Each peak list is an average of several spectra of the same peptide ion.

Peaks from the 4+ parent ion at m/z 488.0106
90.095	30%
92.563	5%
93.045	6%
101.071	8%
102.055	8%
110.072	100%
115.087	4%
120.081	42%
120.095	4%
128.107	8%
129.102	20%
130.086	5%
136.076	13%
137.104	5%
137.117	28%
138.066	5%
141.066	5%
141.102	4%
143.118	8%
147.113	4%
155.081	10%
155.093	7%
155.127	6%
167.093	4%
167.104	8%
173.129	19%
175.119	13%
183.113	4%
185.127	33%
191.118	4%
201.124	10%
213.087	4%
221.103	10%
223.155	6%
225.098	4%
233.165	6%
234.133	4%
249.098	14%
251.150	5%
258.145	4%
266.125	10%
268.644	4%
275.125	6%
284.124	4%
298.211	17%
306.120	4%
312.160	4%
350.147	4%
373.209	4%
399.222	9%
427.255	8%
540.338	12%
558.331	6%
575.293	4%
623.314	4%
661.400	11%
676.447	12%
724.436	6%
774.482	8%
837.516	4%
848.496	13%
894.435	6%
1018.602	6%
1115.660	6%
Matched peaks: 185.127 = y1, 298.211 = y2, 427.255 = y3, 540.338 = y4, 676.447 = y5, 848.496 = y7, 1018.602 = y9, 1115.660 = y10, 558.331 = y10(2+), 201.124 = b2, 183.113 = b2-H2O, 173.129 = a2, 102.055 = imm. E, 110.072 = imm. H
Possible sequences:
#1 VTEHHETPGLGDK(+8.01)IELR(+10.01): 99%
PTMs: a heavy SILAC label on K13 and a heavy SILAC label on R17 | From protein: Ion-translocating oxidoreductase complex subunit G (rsxG, P77285) | Residues: 121-137

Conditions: The sample is from Escherichia coli. Fragmentation was done with HCD.